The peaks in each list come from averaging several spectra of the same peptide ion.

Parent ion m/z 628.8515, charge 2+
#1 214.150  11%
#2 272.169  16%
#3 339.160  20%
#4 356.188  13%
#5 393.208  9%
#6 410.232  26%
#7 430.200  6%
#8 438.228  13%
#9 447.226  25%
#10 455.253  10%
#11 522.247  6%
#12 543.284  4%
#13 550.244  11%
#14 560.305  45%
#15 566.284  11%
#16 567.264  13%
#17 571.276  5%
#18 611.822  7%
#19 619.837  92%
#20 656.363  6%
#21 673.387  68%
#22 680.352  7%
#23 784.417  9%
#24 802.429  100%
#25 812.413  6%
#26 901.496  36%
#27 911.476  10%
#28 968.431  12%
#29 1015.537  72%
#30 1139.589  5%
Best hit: QLNVELINSAR
Confidence in the match: near certain
Share of listed intensity explained: 84%; Cleavages seen: 6 of 10
Fragment annotation: 802.429 is y7 | 619.837 is precursor-H2O²⁺ | 1015.537 is y9 | 673.387 is y6 | 560.305 is y5 | 901.496 is y8 | 447.226 is y4 | 339.160 is b3-NH3 | 438.228 is b4-NH3 | 356.188 is b3 | 567.264 is b5-NH3 | 566.284 is b5-H2O | 214.150 is a2 | 455.253 is b4 | 393.208 is y7-NH3²⁺ | 784.417 is y7-H2O | 680.352 is b6-NH3 | 430.200 is y4-NH3 | 656.363 is y6-NH3 | 543.284 is y5-NH3

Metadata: The specimen is from Zea mays. Fragmentation by CID.